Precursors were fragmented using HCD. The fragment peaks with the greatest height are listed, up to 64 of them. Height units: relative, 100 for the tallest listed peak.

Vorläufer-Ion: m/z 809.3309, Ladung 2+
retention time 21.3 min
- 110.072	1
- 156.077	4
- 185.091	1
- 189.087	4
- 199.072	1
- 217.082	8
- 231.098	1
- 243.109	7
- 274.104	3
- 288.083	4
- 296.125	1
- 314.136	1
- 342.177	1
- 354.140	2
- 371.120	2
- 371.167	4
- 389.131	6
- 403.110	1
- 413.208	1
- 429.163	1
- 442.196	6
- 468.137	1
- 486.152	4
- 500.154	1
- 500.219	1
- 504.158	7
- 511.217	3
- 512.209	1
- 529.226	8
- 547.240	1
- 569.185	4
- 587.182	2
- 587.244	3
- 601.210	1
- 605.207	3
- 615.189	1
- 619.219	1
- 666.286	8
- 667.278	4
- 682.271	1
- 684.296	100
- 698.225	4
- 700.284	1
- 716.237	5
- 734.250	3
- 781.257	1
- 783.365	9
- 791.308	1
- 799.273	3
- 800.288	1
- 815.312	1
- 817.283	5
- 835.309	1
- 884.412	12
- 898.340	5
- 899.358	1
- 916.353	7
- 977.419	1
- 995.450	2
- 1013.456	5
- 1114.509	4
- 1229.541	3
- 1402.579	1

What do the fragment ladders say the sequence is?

The neutral mass of the precursor (m/z 809.3309, 2+) is 1616.647 Da.

y series from the C-terminal end, starting value H2O + H+ (19.018):
y1 156.077: +137.059 = H
y2 243.109: +87.032 = S
y3 371.167: +128.058 = Q
y5 587.244: +216.077 = maybe D + T, or E + S; order not shown
y6 684.296: +97.052 = P
y7 783.365: +99.069 = V
y8 884.412: +101.047 = T
y9 1013.456: +129.044 = E
y10 1114.509: +101.053 = T
y11 1229.541: +115.032 = D
Difference between MH+ and the last y ion: 388.11 = residues not identified by this step

The b-ion series, read from the N-terminus, with a start of 1.007 (one proton):
b2 217.082: +216.075 = maybe D + T, or E + S; order not shown
b3 274.104: +57.022 = G
b4 389.131: +115.027 = D
b5 504.158: +115.027 = D
b6 605.207: +101.049 = T
b7 734.250: +129.043 = E

Combined: {216.075}GDDTETVP{216.077}QSH. These steps give only the mass of each gap.

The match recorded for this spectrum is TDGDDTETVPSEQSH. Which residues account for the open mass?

216.075: TD, 216.075 by calculation
216.077: SE, 216.075 by calculation
Calculated mass 1616.644 Da; observed 1616.647 Da.

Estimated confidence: 99%
Ion assignments: imm(H) 110.072, y1 156.077, internal PS 185.091, a2 189.087, b2-H2O 199.072, b2 217.082, internal TE 231.098, y2 243.109, b3 274.104, internal DGD 288.083, internal PSE-H2O 296.125, internal PSE 314.136, y3-NH3 354.140, b4-H2O 371.120, y3 371.167, b4 389.131, internal DGDD 403.110, internal PSEQ 442.196, b5-H2O 486.152, b5 504.158, internal PSEQS 529.226, y5 587.244, b6 605.207, y6-H2O 666.286, y6 684.296, b7-H2O 716.237, b7 734.250, y7 783.365, b8-H2O 817.283, y8 884.412, b9-H2O 916.353, y9-H2O 995.450, y9 1013.456, y10 1114.509, y11 1229.541